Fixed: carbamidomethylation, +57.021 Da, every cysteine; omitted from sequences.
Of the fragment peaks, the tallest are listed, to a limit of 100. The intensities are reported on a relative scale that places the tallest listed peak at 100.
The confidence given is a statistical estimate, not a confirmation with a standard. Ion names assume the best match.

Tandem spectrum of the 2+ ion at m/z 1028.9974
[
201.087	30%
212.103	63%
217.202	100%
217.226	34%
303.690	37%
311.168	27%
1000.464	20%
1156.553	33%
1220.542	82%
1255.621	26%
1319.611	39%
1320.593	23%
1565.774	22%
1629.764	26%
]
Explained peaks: b2 201.087, internal PNV 311.168, y8 1000.464, y10 1220.542, y11-CH4SO 1255.621, y11 1319.611, y14-CH4SO 1565.774, y14 1629.764
Matches:
  AEINPNVVGYSFTM[Oxidation]EEIK [very likely, 90%]
Mods: oxidation on M14; Elemental formula: C91H141N21O31S; Theoretical neutral mass: 2055.9823 Da; Precursor error: -1.0 ppm; Explained intensity: 48%; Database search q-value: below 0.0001

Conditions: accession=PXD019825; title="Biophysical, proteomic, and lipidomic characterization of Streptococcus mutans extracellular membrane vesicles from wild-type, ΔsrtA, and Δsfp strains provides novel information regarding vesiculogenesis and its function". Sampled organism(s): Streptococcus mutans serotype C. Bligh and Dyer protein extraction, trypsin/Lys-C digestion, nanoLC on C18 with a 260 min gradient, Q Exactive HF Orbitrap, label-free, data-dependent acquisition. The sample: material: cytoplasmic membrane; medium: Terleckyj defined medium; genotype: wild type. Cleavage enzyme: trypsin. Recorded on Q Exactive HF.